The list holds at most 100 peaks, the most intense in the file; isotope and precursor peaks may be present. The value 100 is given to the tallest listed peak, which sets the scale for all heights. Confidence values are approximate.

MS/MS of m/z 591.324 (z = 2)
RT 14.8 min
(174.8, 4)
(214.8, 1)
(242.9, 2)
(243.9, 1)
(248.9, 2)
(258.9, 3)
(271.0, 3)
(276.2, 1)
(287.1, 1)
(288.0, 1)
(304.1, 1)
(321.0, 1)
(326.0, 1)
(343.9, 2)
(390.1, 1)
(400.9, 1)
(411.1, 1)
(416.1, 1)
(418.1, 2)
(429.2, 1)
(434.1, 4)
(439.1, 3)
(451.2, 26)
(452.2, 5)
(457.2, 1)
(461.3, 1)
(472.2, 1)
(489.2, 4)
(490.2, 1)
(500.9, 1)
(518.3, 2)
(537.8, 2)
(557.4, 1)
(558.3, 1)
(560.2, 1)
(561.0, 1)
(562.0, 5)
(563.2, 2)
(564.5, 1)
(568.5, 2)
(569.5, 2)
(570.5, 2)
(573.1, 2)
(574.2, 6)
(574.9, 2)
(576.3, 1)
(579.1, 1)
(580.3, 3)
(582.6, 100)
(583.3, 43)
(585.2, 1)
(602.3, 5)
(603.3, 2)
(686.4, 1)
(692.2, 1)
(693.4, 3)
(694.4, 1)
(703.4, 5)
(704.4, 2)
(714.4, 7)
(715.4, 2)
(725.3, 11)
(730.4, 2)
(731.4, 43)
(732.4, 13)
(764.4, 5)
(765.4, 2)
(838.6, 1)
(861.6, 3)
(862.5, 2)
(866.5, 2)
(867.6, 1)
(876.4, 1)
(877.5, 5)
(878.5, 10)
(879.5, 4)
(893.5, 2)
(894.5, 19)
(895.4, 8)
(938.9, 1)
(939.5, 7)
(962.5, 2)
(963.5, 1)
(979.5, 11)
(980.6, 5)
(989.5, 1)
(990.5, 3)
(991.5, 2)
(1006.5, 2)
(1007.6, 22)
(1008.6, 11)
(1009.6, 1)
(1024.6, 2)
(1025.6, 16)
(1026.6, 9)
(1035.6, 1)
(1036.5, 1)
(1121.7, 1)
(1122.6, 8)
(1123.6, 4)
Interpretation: RFNALQ(deam)YLR (99%)
Elemental formula: C54H84N16O14
Theoretical neutral mass: 1180.6353 Da
Explained intensity: 71%
Backbone bonds with an ion: 8 of 8
Source protein: Lumican (LUM, P51884)
Position in protein: 227-235
Organism: Homo sapiens
Neutral mass: 1180.633 Da
Order taken from the database: none
Identified fragments:
451.2 y3
452.2 y3 13C
489.2 b4
490.2 b4 13C
580.3 y4
582.6 parent-H2O++
583.3 parent-NH3++
602.3 b5
603.3 b5 13C
693.4 y5
694.4 y5 13C
703.4 a6
714.4 b6-NH3
715.4 b6-NH3 13C
731.4 b6
732.4 b6 13C
764.4 y6
765.4 y6 13C
877.5 b7-NH3
878.5 y7
879.5 y7 13C
894.5 b7
895.4 b7 13C
979.5 a8
990.5 b8-NH3
991.5 b8-NH3 13C
1007.6 b8
1025.6 y8
1026.6 y8 13C

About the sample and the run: Organism(s): Homo sapiens. Sample conditions: material: nucleus pulposus tissue; extract: total protein (RIPA and 2% SDS), SDS-PAGE pre-fractionated. The digest was prepared with trypsin. Instrument = LTQ Orbitrap Velos; fragmentation = CID. Expect fragment mass errors of up to 0.5 m/z.